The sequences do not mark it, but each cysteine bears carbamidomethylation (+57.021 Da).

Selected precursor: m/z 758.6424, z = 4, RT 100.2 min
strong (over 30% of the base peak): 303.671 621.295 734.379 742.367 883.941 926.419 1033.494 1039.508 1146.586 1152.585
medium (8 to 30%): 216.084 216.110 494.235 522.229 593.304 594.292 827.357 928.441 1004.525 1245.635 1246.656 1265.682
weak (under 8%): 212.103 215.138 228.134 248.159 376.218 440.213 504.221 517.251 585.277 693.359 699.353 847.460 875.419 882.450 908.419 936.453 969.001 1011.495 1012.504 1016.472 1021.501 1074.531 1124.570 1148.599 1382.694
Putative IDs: {"KGYTFDDVLLIPAESHVLPNEVSMQTK": "very strong"}
Modified residues: none; Elemental formula: C136H215N33O43S; Monoisotopic mass: 3030.5372 Da; Intensity explained: 70%; Bond coverage: 14 of 26; Protein match: Inosine-5'-monophosphate dehydrogenase (guaB, A0AAX1K1D5); Taxon: Streptococcus mutans; Residues whose order the peaks leave open: K1-D7, P12-S15, N20-E21, S23-M24, T26-K27
Peak annotations: [(248.159, "y2"), (376.218, "y3"), (594.292, "y5"), (693.359, "y6"), (936.453, "y8"), (1033.494, "y9"), (517.251, "y9++"), (1146.586, "y10"), (1245.635, "y11"), (1382.694, "y12"), (883.941, "y16++"), (827.357, "b7"), (926.419, "b8"), (1039.508, "b9"), (1152.585, "b10"), (1265.682, "b11"), (1016.472, "y9-NH3"), (875.419, "y16-NH3++"), (908.419, "b8-H2O"), (1021.501, "b9-H2O"), (212.103, "int(PN)"), (440.213, "int(PNEV)"), (522.229, "int(PAESH)"), (621.295, "int(PAESHV)")]

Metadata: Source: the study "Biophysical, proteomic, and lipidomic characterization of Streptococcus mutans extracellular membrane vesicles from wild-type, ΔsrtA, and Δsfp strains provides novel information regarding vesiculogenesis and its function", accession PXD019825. This one is from Streptococcus mutans serotype C. Sample details: material: cytoplasmic membrane; medium: Terleckyj defined medium; genotype: wild type. Proteolysis was carried out with trypsin. Note that the instrument was Q Exactive HF.